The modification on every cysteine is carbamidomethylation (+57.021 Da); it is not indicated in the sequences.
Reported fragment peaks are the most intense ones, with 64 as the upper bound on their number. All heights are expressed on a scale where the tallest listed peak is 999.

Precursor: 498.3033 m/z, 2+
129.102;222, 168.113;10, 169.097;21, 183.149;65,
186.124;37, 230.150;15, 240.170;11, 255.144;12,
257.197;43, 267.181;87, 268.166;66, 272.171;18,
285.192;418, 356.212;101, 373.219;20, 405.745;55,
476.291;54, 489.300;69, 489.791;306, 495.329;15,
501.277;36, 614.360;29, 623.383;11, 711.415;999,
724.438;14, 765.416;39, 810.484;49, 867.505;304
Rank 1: KGVPIQTPR (99%)
Modifications: none | Backbone bonds with an ion: 7 of 8
Marked peaks: b2-H2O (168.113); b2-NH3 (169.097); b2 (186.124); y2-NH3 (255.144); a3 (257.197); b3-H2O (267.181); b3-NH3 (268.166); y2 (272.171); b3 (285.192); y6^2+ (356.212); y3 (373.219); y7^2+ (405.745); precursor-H2O^2+ (489.300); precursor-NH3^2+ (489.791); b5 (495.329); y4 (501.277); y5 (614.360); b6 (623.383); y6 (711.415); b7 (724.438); y7 (810.484); y8 (867.505)

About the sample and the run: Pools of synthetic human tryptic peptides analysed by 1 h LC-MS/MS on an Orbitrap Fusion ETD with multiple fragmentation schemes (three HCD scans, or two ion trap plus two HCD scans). The sample: run type: standard. Peptide fragmentation: HCD. Material: synthetic peptides.